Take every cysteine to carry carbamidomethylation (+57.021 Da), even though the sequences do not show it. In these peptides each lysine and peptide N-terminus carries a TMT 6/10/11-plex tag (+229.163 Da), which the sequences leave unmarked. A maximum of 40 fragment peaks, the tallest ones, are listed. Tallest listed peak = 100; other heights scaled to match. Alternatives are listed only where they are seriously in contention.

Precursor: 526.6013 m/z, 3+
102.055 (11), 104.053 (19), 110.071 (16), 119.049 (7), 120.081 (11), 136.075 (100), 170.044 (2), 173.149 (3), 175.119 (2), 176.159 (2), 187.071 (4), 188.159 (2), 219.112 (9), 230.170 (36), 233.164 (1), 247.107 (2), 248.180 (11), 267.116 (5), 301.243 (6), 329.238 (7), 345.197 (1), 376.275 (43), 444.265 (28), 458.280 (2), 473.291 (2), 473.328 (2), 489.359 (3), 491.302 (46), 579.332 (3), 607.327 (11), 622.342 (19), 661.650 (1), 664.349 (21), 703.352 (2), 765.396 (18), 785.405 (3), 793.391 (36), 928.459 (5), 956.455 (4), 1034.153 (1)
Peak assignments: 376.275 y1, 491.302 y2, 622.342 y3, 785.405 y4, 329.238 b1, 444.265 b2, 607.327 b3, 664.349 b4, 793.391 b5, 956.455 b6, 473.291 y2-H2O, 301.243 a1, 579.332 a3, 765.396 a5, 928.459 a6, 187.071 internal GE, 102.055 imm(E), 104.053 imm(M), 136.075 imm(Y), 230.170 intact tag
Candidate peptides: {"VDYGEYMDK": "99%"}
Modified residues: only the fixed ones; Chemical formula: C65[13C]8H110N12[15N]2O22S; Calculated monoisotopic mass: 1576.7849 Da; Share of listed intensity explained: 83%; Cleavages seen: 8 of 8; Protein: Single-stranded DNA-binding protein, mitochondrial (Ssbp1, Q9CYR0); Neutral mass: 1576.782 Da

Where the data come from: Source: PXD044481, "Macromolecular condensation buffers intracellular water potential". The sample comes from Mus musculus. Sample conditions: material: primary lung fibroblasts; tmt channels: control, hypoosmotic, hyperosmotic, low temperature, high temperature (duplicates) mixed in one run. The digesting enzyme was trypsin. Peptides were fragmented with HCD and the spectra were recorded on Q Exactive.